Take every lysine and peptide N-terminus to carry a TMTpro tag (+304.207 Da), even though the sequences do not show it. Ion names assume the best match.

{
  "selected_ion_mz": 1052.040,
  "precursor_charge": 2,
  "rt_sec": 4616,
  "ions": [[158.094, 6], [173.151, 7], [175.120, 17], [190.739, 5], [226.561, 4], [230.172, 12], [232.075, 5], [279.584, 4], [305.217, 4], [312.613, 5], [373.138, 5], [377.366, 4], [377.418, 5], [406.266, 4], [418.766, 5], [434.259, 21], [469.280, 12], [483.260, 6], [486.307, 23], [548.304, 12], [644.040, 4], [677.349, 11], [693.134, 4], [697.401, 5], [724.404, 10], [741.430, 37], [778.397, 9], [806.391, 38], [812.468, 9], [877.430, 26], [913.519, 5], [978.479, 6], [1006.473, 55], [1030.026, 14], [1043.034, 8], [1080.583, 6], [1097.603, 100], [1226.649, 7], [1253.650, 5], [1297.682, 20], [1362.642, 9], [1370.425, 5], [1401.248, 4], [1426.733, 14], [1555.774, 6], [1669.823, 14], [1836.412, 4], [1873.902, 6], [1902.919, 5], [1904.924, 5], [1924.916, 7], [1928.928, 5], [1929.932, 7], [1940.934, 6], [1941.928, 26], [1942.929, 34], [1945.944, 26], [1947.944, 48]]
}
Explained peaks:
y1-NH3	158.094
y1	175.120
intact tag	305.217
internal NEE	373.138
a1	406.266
b1	434.259
y4-NH3	469.280
y4	486.307
b2	548.304
b3	677.349
y7-NH3	724.404
y7	741.430
y15(2+)	778.397
b4	806.391
y8	812.468
b5	877.430
y9	913.519
a6	978.479
b6	1006.473
parent-H2O(2+)	1043.034
y11-NH3	1080.583
y11	1097.603
y12	1226.649
y13	1297.682
b10	1362.642
y14	1426.733
y15	1555.774
y16	1669.823
Possible identities: {"ENEEAEPSTAPGTPTLR": "99%"}
Formula: C82[13C]7H144N22[15N]2O34
Intensity explained: 64%
Protein: ATP-binding cassette sub-family C member 4 (Abcc4, E9Q236)
Position in protein: 634-650
Neutral mass: 2102.065 Da
Residues whose order the peaks leave open: P7-S8, P11-T13, P14-L16

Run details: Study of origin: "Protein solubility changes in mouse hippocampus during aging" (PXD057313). The specimen is from Mus musculus. Recorded for this sample: run type: fraction series; material: hippocampus; fraction: 7. Proteins were subjected to digestion with trypsin. Acquisition: HCD on Orbitrap Exploris 480.